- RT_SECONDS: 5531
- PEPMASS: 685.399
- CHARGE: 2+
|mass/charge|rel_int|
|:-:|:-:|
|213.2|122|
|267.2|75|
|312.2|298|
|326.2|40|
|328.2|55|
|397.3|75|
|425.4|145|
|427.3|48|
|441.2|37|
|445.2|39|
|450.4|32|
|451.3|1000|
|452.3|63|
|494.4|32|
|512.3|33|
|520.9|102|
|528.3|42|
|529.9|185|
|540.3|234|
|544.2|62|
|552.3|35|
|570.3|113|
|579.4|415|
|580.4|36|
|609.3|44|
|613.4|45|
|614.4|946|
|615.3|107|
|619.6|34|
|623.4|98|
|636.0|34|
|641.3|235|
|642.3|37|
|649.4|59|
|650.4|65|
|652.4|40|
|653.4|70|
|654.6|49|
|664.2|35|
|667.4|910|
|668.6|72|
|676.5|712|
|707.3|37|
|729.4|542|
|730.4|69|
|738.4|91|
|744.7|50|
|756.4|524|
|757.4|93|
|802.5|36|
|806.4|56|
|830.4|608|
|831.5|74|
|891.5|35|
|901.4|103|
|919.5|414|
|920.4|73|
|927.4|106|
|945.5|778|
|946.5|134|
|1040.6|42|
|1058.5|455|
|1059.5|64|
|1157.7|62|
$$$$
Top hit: VLVLDTDYK(+304.21)
Conf.: 99%
Runners-up: none
Modifications: a TMTpro tag on K9
Intensity explained: 82%
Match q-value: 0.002
From protein: Beta-lactoglobulin (LGB, P02754)
Measured neutral mass: 1368.783 Da
Matched peaks: y1 (451.3); y2 (614.4); y3 (729.4); y4 (830.4); y5 (945.5); y6 (1058.5); y6(2+) (529.9); y7 (1157.7); y7(2+) (579.4); y8(2+) (636.0); b2 (213.2); b3 (312.2); b4 (425.4); b5 (540.3); b6 (641.3); b7 (756.4); b8 (919.5); y5-H2O (927.4); y6-H2O (1040.6); y6-H2O(2+) (520.9); y7-H2O(2+) (570.3); b6-H2O (623.4); b7-H2O (738.4); b8-H2O (901.4); a4 (397.3); a5 (512.3); a6 (613.4); a8 (891.5); p-H2O(2+) (676.5); y1 M+1 (452.3); y2 M+1 (615.3); b6 M+1 (642.3); y3 M+1 (730.4); b7 M+1 (757.4); y4 M+1 (831.5); b8 M+1 (920.4); y5 M+1 (946.5); y6 M+1 (1059.5)

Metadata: The sample was sourced from Homo sapiens. Conditions of this sample: strain: HEK293; material: streptavidin pulldown of cell lysate; extract: biotinylated proteins (BASU proximity labelling, streptavidin enrichment); mixed conditions: ZIKV sfRNA-BoxB or control RNA motif, Zika virus or mock infection. Proteolysis was carried out with trypsin. Acquisition details: instrument Q Exactive HF, fragmentation CID. Fragment tolerance: 0.5 m/z.